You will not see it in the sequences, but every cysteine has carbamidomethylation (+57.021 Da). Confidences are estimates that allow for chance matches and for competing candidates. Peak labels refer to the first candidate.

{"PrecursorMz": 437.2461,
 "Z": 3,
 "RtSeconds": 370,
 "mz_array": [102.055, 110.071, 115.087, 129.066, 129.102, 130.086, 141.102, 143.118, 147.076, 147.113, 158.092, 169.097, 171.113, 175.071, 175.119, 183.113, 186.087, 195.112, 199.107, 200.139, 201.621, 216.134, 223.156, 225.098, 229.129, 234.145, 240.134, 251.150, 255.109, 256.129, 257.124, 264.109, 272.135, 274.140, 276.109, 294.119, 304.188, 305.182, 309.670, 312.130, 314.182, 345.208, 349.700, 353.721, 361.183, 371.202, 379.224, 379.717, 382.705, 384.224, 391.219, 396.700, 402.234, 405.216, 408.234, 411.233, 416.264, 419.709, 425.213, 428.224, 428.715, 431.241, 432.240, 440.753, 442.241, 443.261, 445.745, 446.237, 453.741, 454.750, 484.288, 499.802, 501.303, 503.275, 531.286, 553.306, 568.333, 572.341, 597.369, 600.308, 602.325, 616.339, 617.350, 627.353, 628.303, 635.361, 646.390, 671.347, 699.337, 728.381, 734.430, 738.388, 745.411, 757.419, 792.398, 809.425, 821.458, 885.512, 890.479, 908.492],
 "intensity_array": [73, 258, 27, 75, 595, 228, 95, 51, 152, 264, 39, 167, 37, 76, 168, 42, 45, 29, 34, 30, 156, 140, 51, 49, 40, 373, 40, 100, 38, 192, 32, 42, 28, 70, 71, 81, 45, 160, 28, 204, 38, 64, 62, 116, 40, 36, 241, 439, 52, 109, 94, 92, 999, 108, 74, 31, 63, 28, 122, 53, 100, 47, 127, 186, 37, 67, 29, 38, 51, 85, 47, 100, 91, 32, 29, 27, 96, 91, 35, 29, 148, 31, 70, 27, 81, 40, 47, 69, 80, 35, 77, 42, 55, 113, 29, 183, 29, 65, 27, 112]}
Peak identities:
y1	147.11
y2	234.15
y3	305.18
y4	402.23
y4(2+)	201.62
y5	501.30
y6	572.34
y8	757.42
y9	885.51
y9(2+)	443.26
y10(2+)	499.80
y11(2+)	568.33
y11(3+)	379.22
y12(3+)	408.23
b2	175.07
b3	312.13
b4	425.21
b5	553.31
b7	738.39
b8	809.43
b8(2+)	405.22
b9	908.49
b9(2+)	454.75
b10(2+)	503.28
y1-H2O	129.10
y1-NH3	130.09
y2-H2O	216.13
y4-H2O	384.22
b3-H2O	294.12
b7-NH3(2+)	361.18
b8-NH3	792.40
b8-NH3(2+)	396.70
b9-H2O	890.48
b9-H2O(2+)	445.75
b9-NH3(2+)	446.24
a2	147.08
parent-H2O(3+)	431.24
int(PA-CO)	141.10
int(AV-CO)	143.12
int(GQ-CO)	158.09
int(PA)	169.10
int(AV)	171.11
int(GQ)	186.09
int(HL-CO)	223.16
int(SH)	225.10
int(HL)	251.15
int(PAS)	256.13
int(GQA)	257.12
int(KGQ)	314.18
H immonium	110.07
Peptide call: SSHLKGQAVPASK - 0.99
Chemical formula: C56H96N18O18
Monoisotopic mass: 1308.7150 Da
Mass error: +1.1 ppm
Matched intensity: 66%
Source protein: Synaptopodin (SYNPO, Q8N3V7)

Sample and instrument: The sample material stems from Homo sapiens. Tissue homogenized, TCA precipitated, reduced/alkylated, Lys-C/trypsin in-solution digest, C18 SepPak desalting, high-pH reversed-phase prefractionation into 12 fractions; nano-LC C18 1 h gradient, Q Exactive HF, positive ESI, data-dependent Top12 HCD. The sample: material: right atrium biopsy; clinical group: mitral valve regurgitation; fraction: 8. Digested with trypsin. Precursor fragmentation: HCD.